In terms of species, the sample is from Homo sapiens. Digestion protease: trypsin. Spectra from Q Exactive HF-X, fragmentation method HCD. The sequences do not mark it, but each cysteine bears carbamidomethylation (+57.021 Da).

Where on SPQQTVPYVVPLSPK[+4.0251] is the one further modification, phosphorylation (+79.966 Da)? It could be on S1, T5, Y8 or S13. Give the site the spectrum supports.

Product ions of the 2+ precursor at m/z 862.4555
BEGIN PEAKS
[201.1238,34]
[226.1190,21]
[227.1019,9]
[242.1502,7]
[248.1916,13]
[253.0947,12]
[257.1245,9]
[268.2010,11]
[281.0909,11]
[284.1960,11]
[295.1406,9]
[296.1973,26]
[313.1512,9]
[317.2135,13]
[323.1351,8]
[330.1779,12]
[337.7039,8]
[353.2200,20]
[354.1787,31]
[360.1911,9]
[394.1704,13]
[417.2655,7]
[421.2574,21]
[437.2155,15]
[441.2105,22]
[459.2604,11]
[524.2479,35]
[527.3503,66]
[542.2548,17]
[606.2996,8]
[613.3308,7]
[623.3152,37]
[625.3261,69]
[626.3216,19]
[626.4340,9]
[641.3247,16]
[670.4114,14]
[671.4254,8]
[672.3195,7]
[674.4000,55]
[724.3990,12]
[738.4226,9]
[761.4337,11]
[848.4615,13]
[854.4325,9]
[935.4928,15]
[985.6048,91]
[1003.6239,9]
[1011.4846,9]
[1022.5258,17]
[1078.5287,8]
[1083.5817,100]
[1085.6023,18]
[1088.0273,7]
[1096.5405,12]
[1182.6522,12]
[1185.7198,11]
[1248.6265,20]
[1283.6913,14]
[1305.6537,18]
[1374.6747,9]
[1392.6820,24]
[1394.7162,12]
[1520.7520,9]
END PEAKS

The fragment evidence, y5 at 625.3261 and y6 at 724.3990, agrees with S13 but not with Y8. S13, not T5, is consistent with b5 at 542.2548, y5 at 625.3261 and y9 at 1083.5817. S13 fits b4 at 441.2105, y5 at 625.3261 and y9 at 1083.5817; the alternative, S1, fails to. The site is S13, that is, SPQQTVPYVVPLS[+79.9663]PK[+4.0251].

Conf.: very strong
Matched peaks: 201.1238: internal-TV, 226.1190: internal-PQ, 248.1916: y2, 253.0947: internal-LS[+79.9663]-CO, 257.1245: internal-QQ, 281.0909: internal-LS[+79.9663], 295.1406: b3-H2O, 296.1973: internal-VVP, 313.1512: b3, 317.2135: y3-H3PO4, 354.1787: internal-PQQ, 360.1911: internal-VPY, 441.2105: b4, 459.2604: internal-VPYV, 524.2479: b5-H2O, 527.3503: y5-H3PO4, 542.2548: b5, 613.3308: a6, 623.3152: b6-H2O, 625.3261: y5, 641.3247: b6, 724.3990: y6, 985.6048: y9-H3PO4, 1083.5817: y9, 1182.6522: y10, 1185.7198: y11-H3PO4, 1283.6913: y11, 1394.7162: y12-NH3